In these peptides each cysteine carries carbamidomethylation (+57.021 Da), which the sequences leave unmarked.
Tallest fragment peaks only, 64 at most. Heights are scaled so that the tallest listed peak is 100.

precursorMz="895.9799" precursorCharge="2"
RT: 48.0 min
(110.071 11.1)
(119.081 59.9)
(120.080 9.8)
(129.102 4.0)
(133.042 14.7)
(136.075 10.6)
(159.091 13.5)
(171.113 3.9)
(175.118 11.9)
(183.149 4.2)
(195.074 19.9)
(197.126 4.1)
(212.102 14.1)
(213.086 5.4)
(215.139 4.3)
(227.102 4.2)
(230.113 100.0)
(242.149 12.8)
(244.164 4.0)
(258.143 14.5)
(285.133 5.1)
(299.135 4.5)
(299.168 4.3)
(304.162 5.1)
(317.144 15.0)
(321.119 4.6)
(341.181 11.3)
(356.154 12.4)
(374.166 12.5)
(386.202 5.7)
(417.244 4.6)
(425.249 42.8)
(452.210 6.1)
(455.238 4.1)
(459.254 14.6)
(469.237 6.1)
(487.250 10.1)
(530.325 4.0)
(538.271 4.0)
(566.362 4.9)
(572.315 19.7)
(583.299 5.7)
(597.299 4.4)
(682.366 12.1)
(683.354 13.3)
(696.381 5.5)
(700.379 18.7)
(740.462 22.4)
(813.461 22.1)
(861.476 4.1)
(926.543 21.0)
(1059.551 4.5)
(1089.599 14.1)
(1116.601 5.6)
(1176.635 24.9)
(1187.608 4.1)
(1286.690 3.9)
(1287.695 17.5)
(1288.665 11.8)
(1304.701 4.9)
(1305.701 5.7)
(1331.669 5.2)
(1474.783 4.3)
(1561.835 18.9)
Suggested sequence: TQSGLQSYLLQFHGLV [confident, 99%]
Chemical formula: C82H127N21O24 | Calculated mass: 1789.9363 Da | Mass error: +5.0 ppm | Share of listed intensity explained: 63% | Bond coverage: 11 of 15 | Protein: Endothelial protein C receptor (PROCR, Q9UNN8) | Residues: 82-97 | Taxon: Homo sapiens | Neutral mass: 1789.945 Da
Explained peaks:
ion	m/z
imm(H)	110.071
imm(F)	120.080
imm(Y)	136.075
internal GL	171.113
b2-H2O	212.102
b2-NH3	213.086
b2	230.113
internal LQ	242.149
internal SGL	258.143
internal FH	285.133
b3-H2O	299.135
internal GLQ	299.168
b3	317.144
b4-H2O	356.154
b4	374.166
internal QSGL	386.202
y4	425.249
internal FHGL	455.238
a5	459.254
b5-H2O	469.237
b5	487.250
y5	572.315
b6-H2O	597.299
y6-NH3	683.354
y6	700.379
y7	813.461
y8	926.543
y9	1089.599
y10	1176.635
y11-H2O	1286.690
y11	1304.701
y11 13C	1305.701
y13	1474.783
y14	1561.835

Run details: The sample was prepared from Homo sapiens. Experimental condition: material: urine; clinical group: healthy; extract: protein fraction (ultrafiltration retentate, digested); fraction: fraction 3-5; method: LC-MS/MS, Q Exactive. Tandem mass spectra were obtained by HCD.